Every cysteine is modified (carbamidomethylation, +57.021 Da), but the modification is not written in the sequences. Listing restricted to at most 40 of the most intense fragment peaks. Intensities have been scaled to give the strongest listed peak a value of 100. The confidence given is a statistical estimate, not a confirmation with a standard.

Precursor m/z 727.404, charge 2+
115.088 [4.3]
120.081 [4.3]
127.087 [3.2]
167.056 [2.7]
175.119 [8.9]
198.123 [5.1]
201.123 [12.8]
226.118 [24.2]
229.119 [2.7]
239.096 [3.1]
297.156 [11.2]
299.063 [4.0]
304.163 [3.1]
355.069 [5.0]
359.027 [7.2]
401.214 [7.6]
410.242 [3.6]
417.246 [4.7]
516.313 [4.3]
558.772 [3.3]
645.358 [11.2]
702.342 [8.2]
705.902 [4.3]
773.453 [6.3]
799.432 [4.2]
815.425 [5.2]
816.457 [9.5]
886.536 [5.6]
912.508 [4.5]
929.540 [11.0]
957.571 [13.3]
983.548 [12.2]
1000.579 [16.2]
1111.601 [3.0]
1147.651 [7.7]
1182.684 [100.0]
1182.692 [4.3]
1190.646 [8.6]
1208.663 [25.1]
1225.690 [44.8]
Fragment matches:
- 175.12: y(1) +R
- 304.16: y(2) +E
- 417.25: y(3) +L
- 516.31: y(4) +V
- 645.36: y(5) +E
- 816.46: y(6) +K[Carbamyl]
- 929.54: y(7) +L
- 1000.58: y(8) +A
- 1225.69: y(10) +PQ
- 229.12: b(2) +DL
- 799.43: y(6)-NH3
- 912.51: y(7)-NH3
- 983.55: y(8)-NH3
- 1111.60: y(9)-NH3
- 1208.66: y(10)-NH3
- 201.12: a(2)
- 198.12: int PQ-CO
- 226.12: int PQ
- 297.16: int PQA
- 410.24: int LPQA
Peptide call: DLPQALK[Carbamyl]EVLER - fairly confident, 90%
Modifications: carbamylation on K7
Theoretical neutral mass: 1452.7936 Da
Share of listed intensity explained: 52%
Bond coverage: 9 of 11

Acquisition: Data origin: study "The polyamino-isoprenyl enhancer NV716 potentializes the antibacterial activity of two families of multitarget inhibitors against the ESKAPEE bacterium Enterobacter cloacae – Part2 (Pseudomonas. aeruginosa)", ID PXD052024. Sample origin: Pseudomonas aeruginosa BWHPSA046. The sample: strain: PAO1; material: total cell lysate; extract: streptavidin enrichment of desthiobiotin-clicked proteins. Protein digestion was performed with trypsin. The instrument in this experiment was Q Exactive Plus. Fragment m/z values are singly charged equivalents where a charge could be assigned, and as recorded otherwise.